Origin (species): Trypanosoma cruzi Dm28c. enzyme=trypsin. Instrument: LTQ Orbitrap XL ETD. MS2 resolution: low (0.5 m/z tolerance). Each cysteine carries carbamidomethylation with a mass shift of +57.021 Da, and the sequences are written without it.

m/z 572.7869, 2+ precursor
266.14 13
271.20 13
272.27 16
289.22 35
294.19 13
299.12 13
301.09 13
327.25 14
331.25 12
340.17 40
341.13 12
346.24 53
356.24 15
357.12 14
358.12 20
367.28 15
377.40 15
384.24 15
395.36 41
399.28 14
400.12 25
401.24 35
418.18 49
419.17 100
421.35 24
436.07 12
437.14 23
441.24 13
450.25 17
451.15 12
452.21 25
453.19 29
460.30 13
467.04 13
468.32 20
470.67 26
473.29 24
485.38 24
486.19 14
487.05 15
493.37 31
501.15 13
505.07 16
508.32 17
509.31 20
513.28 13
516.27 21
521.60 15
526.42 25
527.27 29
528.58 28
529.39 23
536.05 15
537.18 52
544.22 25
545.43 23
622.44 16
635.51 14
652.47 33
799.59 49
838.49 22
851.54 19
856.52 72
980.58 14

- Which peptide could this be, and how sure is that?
  (+27.99)-FLGFEQTFK
Conf.: strong
Other contenders: none

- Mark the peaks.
  271.20: b2-H2O, 289.22: b2, 294.19: y2, 346.24: b3, 395.36: y3, 485.38: y8++, 493.37: b4, 622.44: b5, 652.47: y5, 799.59: y6, 838.49: y7-H2O, 851.54: b7, 856.52: y7, 980.58: b8-H2O

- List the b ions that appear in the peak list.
  b2, b3, b4, b5 and b7.

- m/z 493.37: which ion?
  m/z 493.37 = b4; the first 4 residues (FLGF), charge 1+.